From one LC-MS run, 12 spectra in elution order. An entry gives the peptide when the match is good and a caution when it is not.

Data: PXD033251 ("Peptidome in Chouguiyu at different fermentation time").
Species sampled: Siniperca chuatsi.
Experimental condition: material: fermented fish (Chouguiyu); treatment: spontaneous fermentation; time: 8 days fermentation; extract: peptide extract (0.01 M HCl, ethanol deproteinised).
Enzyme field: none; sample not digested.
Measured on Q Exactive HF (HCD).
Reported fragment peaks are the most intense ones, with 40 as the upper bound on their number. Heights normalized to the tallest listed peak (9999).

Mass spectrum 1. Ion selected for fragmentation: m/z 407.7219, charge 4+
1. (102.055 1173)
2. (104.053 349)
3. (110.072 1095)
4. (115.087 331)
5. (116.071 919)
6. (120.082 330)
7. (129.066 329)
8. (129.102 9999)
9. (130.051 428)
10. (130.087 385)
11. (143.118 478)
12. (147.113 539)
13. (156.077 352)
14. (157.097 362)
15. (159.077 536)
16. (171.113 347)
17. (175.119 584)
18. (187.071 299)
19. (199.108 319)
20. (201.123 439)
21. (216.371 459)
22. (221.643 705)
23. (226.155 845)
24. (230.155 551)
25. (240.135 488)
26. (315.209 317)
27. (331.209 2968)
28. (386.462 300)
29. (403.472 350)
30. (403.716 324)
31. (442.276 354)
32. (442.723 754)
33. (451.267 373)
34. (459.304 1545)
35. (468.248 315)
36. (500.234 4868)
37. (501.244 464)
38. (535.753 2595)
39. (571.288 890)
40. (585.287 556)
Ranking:
  DAEQRRGADAVKGVR	confident, 99%
Formula: C65H114N26O23; Precursor mass error: +2.1 ppm
Identified fragments:
175.119,y1 +R
331.209,y3 +GV
459.304,y4 +K
230.155,y4++
315.209,y6++ +AV
187.071,b2 +DA
442.723,b8++
500.234,b9++ +D
535.753,b10++ +A
585.287,b11++ +V
442.276,y4-NH3
221.643,y4-NH3++
159.077,a2
129.066,internal GA
129.102,internal GV-CO
143.118,internal AV-CO
157.097,internal GV
171.113,internal AV
102.055,immonium E

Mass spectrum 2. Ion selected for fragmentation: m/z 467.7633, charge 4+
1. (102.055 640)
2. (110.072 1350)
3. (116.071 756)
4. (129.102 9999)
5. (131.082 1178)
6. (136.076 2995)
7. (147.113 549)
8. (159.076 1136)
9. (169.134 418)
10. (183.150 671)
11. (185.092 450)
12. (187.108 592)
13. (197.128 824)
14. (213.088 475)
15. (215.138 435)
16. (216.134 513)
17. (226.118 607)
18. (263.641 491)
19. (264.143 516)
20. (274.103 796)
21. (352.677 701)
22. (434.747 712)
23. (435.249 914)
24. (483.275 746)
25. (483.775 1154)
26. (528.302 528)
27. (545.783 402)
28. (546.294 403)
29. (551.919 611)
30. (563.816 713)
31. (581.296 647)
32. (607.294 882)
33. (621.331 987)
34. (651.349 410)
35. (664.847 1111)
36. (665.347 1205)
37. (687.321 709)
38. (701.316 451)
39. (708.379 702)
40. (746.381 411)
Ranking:
  KNPLPTKETIEQERKG	tentative, 60%
  something unlisted	tentative, 40%
Identified fragments:
746.381,y6
708.379,y12++
187.108,y2-NH3
651.349,y11-NH3++
226.118,b2-NH3
102.055,immonium E

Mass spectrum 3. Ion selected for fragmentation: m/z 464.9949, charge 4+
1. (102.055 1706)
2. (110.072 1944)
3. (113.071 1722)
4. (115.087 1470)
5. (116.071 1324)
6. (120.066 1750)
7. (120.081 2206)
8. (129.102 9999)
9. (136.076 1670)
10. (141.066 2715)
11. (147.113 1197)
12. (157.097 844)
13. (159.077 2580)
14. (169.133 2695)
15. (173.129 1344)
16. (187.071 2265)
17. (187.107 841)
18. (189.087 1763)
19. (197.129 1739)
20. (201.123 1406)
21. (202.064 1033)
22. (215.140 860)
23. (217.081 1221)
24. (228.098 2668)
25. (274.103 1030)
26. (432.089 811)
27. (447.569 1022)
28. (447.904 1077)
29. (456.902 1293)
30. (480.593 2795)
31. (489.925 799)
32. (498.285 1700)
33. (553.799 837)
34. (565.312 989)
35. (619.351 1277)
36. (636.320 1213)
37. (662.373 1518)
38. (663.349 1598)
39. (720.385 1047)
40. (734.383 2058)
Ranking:
  GVNHEKYDKSLPVVSNA	fairly confident, 90%
Formula: C81H129N23O27; Precursor mass error: +4.1 ppm; Protein match: Glyceraldehyde-3-phosphate dehydrogenase (D7RF66); Residues: 132-148
Identified fragments:
157.097,b2 +GV
636.320,b11++
456.902,b12+++ +P
734.383,b13++ +V
489.925,b13+++
187.071,y2-NH3
274.103,y3-NH3
129.102,a2
102.055,immonium E
110.072,immonium H
136.076,immonium Y

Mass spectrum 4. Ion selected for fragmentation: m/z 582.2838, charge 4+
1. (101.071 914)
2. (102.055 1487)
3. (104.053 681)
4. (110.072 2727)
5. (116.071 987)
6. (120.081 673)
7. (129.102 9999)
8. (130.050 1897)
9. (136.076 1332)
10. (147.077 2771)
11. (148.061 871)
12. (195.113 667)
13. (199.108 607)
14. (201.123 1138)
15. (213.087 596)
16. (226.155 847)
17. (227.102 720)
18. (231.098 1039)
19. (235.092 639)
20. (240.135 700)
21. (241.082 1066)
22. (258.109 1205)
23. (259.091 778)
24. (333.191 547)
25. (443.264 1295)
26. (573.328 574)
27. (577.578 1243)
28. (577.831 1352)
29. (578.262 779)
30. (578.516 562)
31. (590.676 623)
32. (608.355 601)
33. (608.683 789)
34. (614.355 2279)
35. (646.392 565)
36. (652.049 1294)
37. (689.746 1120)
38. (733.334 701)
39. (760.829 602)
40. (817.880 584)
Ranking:
  KDAQLHLDDAVRGQEDMKEQ	tentative, 60%
  something unlisted	tentative, 40%
Identified fragments:
147.077,y1 +Q
760.829,y13++
733.334,y19+++
130.050,y1-NH3
258.109,y2-H2O
259.091,y2-NH3
227.102,b2-NH3
101.071,immonium Q
102.055,immonium E
104.053,immonium M
110.072,immonium H

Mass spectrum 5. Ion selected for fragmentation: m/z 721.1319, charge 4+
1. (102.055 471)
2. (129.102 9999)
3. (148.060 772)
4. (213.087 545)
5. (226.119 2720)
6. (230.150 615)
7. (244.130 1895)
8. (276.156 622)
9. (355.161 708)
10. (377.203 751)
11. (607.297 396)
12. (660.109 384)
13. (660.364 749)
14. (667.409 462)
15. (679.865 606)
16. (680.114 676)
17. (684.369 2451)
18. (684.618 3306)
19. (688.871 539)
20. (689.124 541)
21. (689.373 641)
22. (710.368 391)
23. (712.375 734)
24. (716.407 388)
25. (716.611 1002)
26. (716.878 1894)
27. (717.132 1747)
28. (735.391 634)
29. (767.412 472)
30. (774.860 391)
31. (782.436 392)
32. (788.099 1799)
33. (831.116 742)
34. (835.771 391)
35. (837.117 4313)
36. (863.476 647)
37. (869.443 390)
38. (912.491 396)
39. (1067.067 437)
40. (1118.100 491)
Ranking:
  (+42.01)-SDKPDMTEIARFDKTKLKKTETKE	fairly confident, 90%
Formula: C124H209N33O43S; Precursor mass error: +2.8 ppm; Protein match: Thymosin beta (A0A8T9JBE4); Residues: 2-25
Identified fragments:
148.060,y1 +E
276.156,y2 +K
377.203,y3 +T
607.297,y5 +TE
735.391,y6 +K
863.476,y7 +K
667.409,y11++
837.117,y21+++
660.109,y22++++ +K
688.871,y23++++ +D
774.860,b13++
835.771,b21+++
869.443,b22+++ +T
716.407,y12-NH3++
355.161,b3-H2O
102.055,a1
716.878,prec-NH3++++
660.364,y22++++ isotope
689.124,y23++++ isotope
689.373,y23++++ 2nd isotope
717.132,prec-NH3++++ isotope

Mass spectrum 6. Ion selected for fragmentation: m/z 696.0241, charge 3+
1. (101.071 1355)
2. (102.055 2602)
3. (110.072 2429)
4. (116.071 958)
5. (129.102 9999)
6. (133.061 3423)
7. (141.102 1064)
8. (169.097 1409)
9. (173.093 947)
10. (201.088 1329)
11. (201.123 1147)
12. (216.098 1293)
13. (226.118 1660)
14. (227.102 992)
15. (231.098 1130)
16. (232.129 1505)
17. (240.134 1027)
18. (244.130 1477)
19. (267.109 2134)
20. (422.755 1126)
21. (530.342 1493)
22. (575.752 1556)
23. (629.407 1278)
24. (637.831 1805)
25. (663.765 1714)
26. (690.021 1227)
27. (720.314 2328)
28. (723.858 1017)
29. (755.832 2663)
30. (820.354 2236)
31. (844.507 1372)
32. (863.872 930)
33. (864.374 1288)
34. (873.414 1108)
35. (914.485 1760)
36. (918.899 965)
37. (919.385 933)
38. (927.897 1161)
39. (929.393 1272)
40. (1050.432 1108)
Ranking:
  EEAQERADIAESQVNKLR	fairly confident, 90%
Formula: C85H144N28O33; Precursor mass error: +2.6 ppm
Identified fragments:
530.342,y4
629.407,y5 +V
844.507,y7 +SQ
422.755,y7++
914.485,y16++
929.393,b8
720.314,b13-H2O++
102.055,a1
231.098,a2
690.021,prec-H2O+++
101.071,immonium Q

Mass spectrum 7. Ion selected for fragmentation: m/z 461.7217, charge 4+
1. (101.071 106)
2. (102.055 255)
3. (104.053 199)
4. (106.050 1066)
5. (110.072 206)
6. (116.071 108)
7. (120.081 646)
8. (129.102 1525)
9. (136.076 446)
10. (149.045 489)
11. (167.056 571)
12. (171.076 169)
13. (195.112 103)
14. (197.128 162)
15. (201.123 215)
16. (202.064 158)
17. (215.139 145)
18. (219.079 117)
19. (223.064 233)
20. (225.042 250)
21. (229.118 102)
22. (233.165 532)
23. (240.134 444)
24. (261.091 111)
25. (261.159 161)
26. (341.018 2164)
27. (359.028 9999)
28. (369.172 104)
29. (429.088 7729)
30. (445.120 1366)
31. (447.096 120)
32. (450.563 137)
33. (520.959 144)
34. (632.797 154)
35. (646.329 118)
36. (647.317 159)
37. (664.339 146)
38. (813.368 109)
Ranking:
  EKEKSEYKMEIDDLS	tentative, 60%
  something unlisted	tentative, 40%
Identified fragments:
106.050,y1 +S
813.368,b13++
201.123,y2-H2O
240.134,b2-H2O
369.172,b3-H2O
632.797,b10-H2O++
102.055,a1
104.053,immonium M
136.076,immonium Y

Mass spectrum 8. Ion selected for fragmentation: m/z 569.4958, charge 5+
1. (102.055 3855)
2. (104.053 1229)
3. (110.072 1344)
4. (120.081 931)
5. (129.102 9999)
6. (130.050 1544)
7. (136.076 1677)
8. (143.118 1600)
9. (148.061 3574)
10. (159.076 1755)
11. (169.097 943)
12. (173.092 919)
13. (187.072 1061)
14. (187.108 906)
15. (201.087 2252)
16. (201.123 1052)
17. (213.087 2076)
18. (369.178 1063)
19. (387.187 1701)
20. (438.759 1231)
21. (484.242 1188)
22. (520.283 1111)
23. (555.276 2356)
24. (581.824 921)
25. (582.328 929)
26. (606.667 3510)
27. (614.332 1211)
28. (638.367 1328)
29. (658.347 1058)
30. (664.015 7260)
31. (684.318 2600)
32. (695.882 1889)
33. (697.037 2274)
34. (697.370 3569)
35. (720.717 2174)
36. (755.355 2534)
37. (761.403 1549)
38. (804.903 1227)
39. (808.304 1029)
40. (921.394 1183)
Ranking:
  KEEPAEAVGDWRKNIEDKADRKKM	fairly confident, 90%
Formula: C121H199N37O40S; Precursor mass error: +1.1 ppm; Protein match: Troponin I (B9VJM2); Residues: 144-167
Identified fragments:
438.759,y7++
606.667,y14+++
664.015,y16+++ +GD
697.037,y17+++ +V
720.717,y18+++ +A
387.187,b3 +KEE
484.242,b4 +P
555.276,b5 +A
684.318,b6 +E
755.355,b7 +A
369.178,b3-H2O
102.055,immonium E
104.053,immonium M
697.370,y17+++ isotope

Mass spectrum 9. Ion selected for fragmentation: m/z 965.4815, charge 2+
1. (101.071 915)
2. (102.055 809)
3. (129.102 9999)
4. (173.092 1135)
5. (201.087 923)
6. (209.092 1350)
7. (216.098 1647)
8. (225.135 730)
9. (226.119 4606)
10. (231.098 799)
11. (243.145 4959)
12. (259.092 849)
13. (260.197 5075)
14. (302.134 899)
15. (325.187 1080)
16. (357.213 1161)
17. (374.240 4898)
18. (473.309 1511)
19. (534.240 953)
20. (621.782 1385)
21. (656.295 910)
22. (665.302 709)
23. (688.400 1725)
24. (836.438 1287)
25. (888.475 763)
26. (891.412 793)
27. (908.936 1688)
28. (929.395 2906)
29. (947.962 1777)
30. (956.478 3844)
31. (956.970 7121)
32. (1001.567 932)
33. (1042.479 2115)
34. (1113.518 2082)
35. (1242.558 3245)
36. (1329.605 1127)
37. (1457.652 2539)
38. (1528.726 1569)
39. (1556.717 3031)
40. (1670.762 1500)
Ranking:
  EEAQERADIAESQVNKL	confident, 99%
Formula: C79H132N24O32; Precursor mass error: +2.3 ppm
Identified fragments:
260.197,y2 +KL
374.240,y3 +N
473.309,y4 +V
688.400,y6 +SQ
888.475,y8 +AE
1001.567,y9 +I
836.438,y15++
259.092,b2 +EE
929.395,b8
1042.479,b9 +I
1113.518,b10 +A
1242.558,b11 +E
621.782,b11++
665.302,b12++ +S
1457.652,b13 +Q
1556.717,b14 +V
1670.762,b15 +N
357.213,y3-NH3
656.295,b12-H2O++
891.412,b16-NH3++
102.055,a1
231.098,a2
302.134,a3
1528.726,a14
956.478,prec-H2O++
956.970,prec-NH3++
173.092,internal EA-CO
201.087,internal EA
216.098,internal SQ
243.145,internal NK
101.071,immonium Q

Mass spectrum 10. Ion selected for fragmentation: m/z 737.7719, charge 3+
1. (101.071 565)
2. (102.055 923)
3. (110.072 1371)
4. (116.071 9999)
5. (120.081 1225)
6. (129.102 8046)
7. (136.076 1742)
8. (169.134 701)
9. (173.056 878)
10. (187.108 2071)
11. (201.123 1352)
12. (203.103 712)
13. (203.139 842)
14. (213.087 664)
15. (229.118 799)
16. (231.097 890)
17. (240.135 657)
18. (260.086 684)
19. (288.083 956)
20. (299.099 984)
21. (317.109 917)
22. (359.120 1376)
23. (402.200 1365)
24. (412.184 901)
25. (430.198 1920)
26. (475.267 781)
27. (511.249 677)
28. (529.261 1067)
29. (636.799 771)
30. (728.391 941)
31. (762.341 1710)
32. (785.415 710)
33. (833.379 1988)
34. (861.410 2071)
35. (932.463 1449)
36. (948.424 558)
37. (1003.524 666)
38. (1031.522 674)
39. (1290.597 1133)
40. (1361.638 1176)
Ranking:
  KVGKADKEIEDLKIKVVDLA	tentative, 60%
  something unlisted	tentative, 40%
Identified fragments:
203.139,y2 +LA
102.055,immonium E

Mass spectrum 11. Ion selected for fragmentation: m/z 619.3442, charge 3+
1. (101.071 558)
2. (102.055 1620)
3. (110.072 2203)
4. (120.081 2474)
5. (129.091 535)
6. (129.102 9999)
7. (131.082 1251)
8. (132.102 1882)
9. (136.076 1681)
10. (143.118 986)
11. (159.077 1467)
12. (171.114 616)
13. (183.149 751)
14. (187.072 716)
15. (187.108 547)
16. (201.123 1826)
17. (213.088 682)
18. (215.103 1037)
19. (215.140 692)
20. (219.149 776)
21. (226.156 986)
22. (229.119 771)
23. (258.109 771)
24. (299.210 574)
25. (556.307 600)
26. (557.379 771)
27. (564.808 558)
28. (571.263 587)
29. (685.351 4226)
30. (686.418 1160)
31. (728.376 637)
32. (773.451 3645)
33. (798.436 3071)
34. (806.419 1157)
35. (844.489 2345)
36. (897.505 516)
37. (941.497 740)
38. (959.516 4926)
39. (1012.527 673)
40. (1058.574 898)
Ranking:
  KVAEQELVDASERVGLL	confident, 99%
Formula: C80H138N22O28; Precursor mass error: +3.1 ppm
Identified fragments:
132.102,y1 +L
557.379,y5
686.418,y6 +E
773.451,y7 +S
844.489,y8 +A
959.516,y9 +D
1058.574,y10 +V
299.210,b3 +KVA
556.307,b5 +EQ
685.351,b6 +E
798.436,b7 +L
897.505,b8 +V
1012.527,b9 +D
728.376,b13++
806.419,b15++ +VG
941.497,y9-H2O
131.082,internal AS-CO
143.118,internal VA-CO
159.077,internal AS
171.114,internal VA
187.072,internal DA
187.108,internal VD-CO
215.103,internal VD
258.109,internal EQ
101.071,immonium Q
102.055,immonium E

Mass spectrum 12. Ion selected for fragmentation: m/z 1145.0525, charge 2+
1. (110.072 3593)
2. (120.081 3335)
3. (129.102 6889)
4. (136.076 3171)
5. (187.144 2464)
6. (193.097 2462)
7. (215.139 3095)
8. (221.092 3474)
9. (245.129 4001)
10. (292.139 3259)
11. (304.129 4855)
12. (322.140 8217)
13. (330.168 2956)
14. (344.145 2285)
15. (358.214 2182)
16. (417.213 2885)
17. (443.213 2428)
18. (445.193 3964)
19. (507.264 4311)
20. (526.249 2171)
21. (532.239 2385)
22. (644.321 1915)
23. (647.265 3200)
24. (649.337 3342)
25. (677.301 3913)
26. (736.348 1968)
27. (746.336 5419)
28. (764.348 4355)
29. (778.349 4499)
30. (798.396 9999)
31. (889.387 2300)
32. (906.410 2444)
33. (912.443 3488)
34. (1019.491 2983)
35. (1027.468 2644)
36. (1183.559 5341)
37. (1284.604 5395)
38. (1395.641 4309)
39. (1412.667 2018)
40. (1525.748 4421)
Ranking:
  GYTLDDVIQTGVDNPGHPFIM	confident, 99%
Formula: C102H153N25O33S; Precursor mass error: +5.3 ppm; Protein match: creatine kinase (C7ASM1); Residues: 50-70
Identified fragments:
507.264,y4
644.321,y5 +H
798.396,y7 +PG
912.443,y8 +N
1027.468,y9 +D
1183.559,y11 +GV
1284.604,y12 +T
1412.667,y13 +Q
1525.748,y14 +I
221.092,b2 +GY
322.140,b3 +T
764.348,b7
1395.641,y13-NH3
304.129,b3-H2O
417.213,b4-H2O
532.239,b5-H2O
647.265,b6-H2O
746.336,b7-H2O
193.097,a2
736.348,a7
187.144,internal TL-CO
215.139,internal TL
245.129,internal PF
292.139,internal PGH
330.168,internal TLD
344.145,internal LDD
358.214,internal PFI
443.213,internal LDDV
445.193,internal TLDD
110.072,immonium H
120.081,immonium F
136.076,immonium Y